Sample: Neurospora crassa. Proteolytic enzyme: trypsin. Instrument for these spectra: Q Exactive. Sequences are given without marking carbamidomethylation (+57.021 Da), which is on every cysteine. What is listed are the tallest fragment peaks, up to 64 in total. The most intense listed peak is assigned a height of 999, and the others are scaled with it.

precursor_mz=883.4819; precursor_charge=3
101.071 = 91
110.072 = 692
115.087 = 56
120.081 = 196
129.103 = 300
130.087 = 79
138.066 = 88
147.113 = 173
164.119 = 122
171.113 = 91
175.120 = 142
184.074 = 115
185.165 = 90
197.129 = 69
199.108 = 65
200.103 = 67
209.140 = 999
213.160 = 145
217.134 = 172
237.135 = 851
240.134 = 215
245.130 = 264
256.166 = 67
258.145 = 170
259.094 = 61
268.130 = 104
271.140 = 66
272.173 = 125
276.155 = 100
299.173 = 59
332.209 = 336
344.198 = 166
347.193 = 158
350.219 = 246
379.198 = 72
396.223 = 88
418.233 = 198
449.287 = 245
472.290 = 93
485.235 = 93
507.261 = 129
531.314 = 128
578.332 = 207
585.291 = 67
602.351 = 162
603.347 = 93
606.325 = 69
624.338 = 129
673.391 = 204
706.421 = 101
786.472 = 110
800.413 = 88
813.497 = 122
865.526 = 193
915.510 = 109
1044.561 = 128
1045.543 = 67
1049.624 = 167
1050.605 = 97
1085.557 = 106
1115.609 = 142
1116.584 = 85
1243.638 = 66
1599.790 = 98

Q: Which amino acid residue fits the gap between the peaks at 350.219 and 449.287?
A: A gap of 99.068 fits valine (V), residue mass 99.068.

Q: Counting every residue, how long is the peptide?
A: A total of 25 residues.

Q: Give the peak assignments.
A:
* 147.113 = y1 +K
* 276.155 = y2 +E
* 347.193 = y3 +A
* 418.233 = y4 +A
* 531.314 = y5 +L
* 602.351 = y6 +A
* 673.391 = y7 +A
* 786.472 = y8 +L
* 915.510 = y9 +E
* 1044.561 = y10 +E
* 1115.609 = y11 +A
* 1243.638 = y12 +Q
* 800.413 = y16^2
* 237.135 = b2 +HV
* 350.219 = b3 +L
* 449.287 = b4 +V
* 578.332 = b5 +E
* 706.421 = b6 +K
* 1049.624 = b9 +PFV
* 129.103 = y1-H2O
* 130.087 = y1-NH3
* 258.145 = y2-H2O
* 332.209 = b3-H2O
* 209.140 = a2
* 171.113 = PT-CO internal
* 185.165 = VL-CO internal
* 197.129 = VP internal
* 199.108 = PT internal
* 200.103 = AQ internal
* 213.160 = VL internal
* 217.134 = PF-CO internal
* 245.130 = PF internal
* 256.166 = LAA internal
* 259.094 = EE internal
* 271.140 = AQA internal
* 344.198 = PFV internal
* 472.290 = KPFV internal
* 485.235 = PTSAQ internal
* 101.071 = Q immonium
* 110.072 = H immonium
* 120.081 = F immonium

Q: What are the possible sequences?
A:
* HVLVEKPFVPTSAQAEELAALAAEK (confident)